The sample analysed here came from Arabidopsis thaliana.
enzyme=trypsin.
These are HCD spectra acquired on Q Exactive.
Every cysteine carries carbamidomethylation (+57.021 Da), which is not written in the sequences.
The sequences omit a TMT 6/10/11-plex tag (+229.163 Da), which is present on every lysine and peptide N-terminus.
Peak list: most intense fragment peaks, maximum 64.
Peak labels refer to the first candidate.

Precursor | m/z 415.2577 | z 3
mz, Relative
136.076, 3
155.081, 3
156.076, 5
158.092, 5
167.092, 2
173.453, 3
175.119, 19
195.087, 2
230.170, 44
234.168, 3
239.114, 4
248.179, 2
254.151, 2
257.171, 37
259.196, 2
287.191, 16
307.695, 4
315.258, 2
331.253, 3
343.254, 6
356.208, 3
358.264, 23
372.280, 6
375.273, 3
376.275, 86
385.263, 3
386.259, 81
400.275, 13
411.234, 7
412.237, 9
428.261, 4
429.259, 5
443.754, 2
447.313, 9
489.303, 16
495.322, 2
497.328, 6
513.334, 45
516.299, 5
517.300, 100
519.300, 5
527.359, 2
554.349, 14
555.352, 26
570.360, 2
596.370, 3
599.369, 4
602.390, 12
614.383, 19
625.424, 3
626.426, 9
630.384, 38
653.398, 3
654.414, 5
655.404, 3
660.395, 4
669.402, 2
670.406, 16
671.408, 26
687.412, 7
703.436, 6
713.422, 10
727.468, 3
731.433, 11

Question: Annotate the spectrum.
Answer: 376.275 [y1]; 513.334 [y2]; 257.171 [y2²⁺]; 614.383 [y3]; 307.695 [y3²⁺]; 727.468 [y4]; 287.191 [b1]; 386.259 [b2]; 517.300 [b3]; 630.384 [b4]; 731.433 [b5]; 495.322 [y2-H2O]; 596.370 [y3-H2O]; 713.422 [b5-H2O]; 259.196 [a1]; 358.264 [a2]; 489.303 [a3]; 602.390 [a4]; 703.436 [a5]; 239.114 [internal TH]; 230.170 [whole tag]

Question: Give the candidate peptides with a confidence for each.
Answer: GVMLTHK (90%) / GVMITHK (10%)
I/L variants: identical fragment masses.